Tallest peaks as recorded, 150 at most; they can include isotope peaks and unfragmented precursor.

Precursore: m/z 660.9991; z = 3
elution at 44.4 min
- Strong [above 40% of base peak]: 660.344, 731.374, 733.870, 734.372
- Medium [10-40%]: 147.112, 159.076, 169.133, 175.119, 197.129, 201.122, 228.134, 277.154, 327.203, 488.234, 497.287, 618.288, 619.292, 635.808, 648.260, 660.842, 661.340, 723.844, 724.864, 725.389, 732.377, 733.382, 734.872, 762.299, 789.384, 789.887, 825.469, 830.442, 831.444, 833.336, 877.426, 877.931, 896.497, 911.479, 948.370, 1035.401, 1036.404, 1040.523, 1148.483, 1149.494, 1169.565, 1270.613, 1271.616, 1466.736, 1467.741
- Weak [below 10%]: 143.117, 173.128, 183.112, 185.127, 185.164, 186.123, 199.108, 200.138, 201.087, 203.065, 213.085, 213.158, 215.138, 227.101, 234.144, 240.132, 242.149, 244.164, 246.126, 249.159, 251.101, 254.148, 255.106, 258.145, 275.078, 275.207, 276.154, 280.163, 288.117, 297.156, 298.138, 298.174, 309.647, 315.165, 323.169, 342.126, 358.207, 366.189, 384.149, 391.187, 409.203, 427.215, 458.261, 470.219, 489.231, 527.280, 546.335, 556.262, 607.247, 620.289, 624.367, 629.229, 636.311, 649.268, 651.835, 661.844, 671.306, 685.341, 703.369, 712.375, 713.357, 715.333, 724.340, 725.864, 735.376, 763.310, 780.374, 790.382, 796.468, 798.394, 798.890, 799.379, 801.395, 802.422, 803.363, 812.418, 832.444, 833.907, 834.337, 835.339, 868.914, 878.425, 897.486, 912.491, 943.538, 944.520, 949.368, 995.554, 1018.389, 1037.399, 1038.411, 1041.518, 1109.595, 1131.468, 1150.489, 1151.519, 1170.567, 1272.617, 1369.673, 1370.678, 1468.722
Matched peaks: y1 +K at 147.112, y2 +K at 275.207, y5 +SYV at 624.367, y8 +DAT at 911.479, y9 +E at 1040.523, y10 +E at 1169.565, y11 +T at 1270.613, y11^2+ at 635.808, y12 +V at 1369.673, y12^2+ at 685.341, y13 +P at 1466.736, y13^2+ at 733.870, y14^2+ +E at 798.394, y15^2+ +A at 833.907, y16^2+ +S at 877.426, b3 +GGI at 228.134, b4 +S at 315.165, b9 at 812.418, y13-H2O^2+ at 724.864, y14-H2O^2+ at 789.384, y16-NH3^2+ at 868.914, b4-H2O at 297.156, a3 at 200.138, int(PVT-H2O) at 280.163, int(SAE) at 288.117, int(AEP) at 298.138, int(PVT) at 298.174, int(EPVT) at 427.215, int(PVTEE) at 556.262, y11^2+ isotope at 636.311, y13^2+ isotope at 734.372, y13^2+ 2nd isotope at 734.872, y13^2+ 3rd isotope at 735.376, y14-H2O^2+ isotope at 789.887, y14-H2O^2+ 2nd isotope at 790.382, y14^2+ isotope at 798.890, y16^2+ isotope at 877.931, y16^2+ 2nd isotope at 878.425, y9 isotope at 1041.518, y10 isotope at 1170.567, y11 isotope at 1271.616, y11 2nd isotope at 1272.617, y12 isotope at 1370.678, y13 isotope at 1467.741
Proposed peptide: GGISAEPVTEEDATSYVKK
Certainty: confident
Other candidates: none in contention
Precursor error: +3.4 ppm
Bonds covered: 12 of 18
Probable second peptide in the scan: KETVC(cam)IVLSDANC(cam)PDEK, charge 3, m/z 659.98; its peaks: b2 at 258.145, y2 at 276.154, b4 at 458.261, y4 at 488.234, b5 at 618.288, y5 at 648.260, b6 at 731.374, b7 at 830.442, y8 at 948.370, y9 at 1035.401, y10 at 1148.483

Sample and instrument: Organism of origin: Nasonia vitripennis. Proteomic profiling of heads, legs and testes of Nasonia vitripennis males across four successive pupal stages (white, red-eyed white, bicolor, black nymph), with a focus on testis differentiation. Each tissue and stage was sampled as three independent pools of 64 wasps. Digestion protease: trypsin. The data come from Q Exactive HF.